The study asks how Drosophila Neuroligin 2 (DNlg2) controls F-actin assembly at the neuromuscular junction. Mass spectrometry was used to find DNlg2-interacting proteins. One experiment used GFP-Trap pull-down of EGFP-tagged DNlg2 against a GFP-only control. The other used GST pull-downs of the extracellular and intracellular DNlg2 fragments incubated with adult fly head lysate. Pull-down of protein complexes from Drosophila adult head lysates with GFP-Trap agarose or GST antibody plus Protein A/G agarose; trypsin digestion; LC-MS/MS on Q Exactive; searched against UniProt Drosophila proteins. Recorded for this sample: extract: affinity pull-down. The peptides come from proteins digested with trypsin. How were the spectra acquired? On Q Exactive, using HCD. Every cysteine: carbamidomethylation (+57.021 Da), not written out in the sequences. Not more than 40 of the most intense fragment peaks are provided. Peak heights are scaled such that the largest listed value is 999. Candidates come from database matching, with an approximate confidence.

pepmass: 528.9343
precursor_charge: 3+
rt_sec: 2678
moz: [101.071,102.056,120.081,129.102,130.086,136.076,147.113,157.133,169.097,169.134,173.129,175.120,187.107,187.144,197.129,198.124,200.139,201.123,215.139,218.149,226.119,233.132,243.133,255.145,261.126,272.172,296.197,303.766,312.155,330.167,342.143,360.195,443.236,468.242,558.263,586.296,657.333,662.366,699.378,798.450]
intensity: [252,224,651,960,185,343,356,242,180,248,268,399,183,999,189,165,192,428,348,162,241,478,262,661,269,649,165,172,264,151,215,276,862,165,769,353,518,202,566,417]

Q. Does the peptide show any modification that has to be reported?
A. No modifications to list.

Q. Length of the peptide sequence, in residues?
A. Its length is 15 residues.

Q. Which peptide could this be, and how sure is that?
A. LESIGAEDIVDGNPR
How sure: almost certain, 99%

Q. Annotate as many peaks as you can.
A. 102.056 is imm. E | 175.120 is y1+ | 215.139 is a2+ | 243.133 is b2+ | 255.145 is y2-NH3+ | 272.172 is y2+ | 312.155 is b3-H2O+ | 330.167 is b3+ | 443.236 is y4+ | 558.263 is y5+ | 657.333 is y6+

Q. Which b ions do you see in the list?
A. b2 and b3.

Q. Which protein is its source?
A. Karst, isoform E (kst, A8JNJ6), residues 150 to 164.